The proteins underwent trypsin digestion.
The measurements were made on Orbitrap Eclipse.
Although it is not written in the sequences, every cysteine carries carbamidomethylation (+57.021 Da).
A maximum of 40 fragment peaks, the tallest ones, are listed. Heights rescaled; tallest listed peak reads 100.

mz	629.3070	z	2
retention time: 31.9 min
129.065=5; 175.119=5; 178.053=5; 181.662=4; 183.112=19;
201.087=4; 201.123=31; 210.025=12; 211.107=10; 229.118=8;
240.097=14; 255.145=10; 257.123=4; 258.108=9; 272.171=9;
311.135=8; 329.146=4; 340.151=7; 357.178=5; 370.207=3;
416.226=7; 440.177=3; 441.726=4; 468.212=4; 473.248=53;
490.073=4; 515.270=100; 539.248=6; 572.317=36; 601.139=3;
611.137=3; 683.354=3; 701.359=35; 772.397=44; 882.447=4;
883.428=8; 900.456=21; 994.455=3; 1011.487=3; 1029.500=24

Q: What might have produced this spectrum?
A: EVEQAEVGGSPR
Confidence: 0.99

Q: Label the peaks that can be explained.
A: 175.119 is y1 | 201.087 is int. AE | 201.123 is a2 | 211.107 is b2-H2O | 229.118 is b2 | 240.097 is int. EQ-H2O | 255.145 is y2-NH3 | 258.108 is int. EQ | 272.171 is y2 | 311.135 is int. EQA-H2O | 329.146 is int. EQA | 340.151 is b3-H2O | 357.178 is int. VEQ | 416.226 is y4 | 441.726 is y9-H2O 2+ | 468.212 is b4-H2O | 473.248 is y5 | 539.248 is b5-H2O | 572.317 is y6 | 683.354 is y7-H2O | 701.359 is y7 | 772.397 is y8 | 882.447 is y9-H2O | 883.428 is y9-NH3 | 900.456 is y9 | 1011.487 is y10-H2O | 1029.500 is y10

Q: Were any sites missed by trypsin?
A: No, none.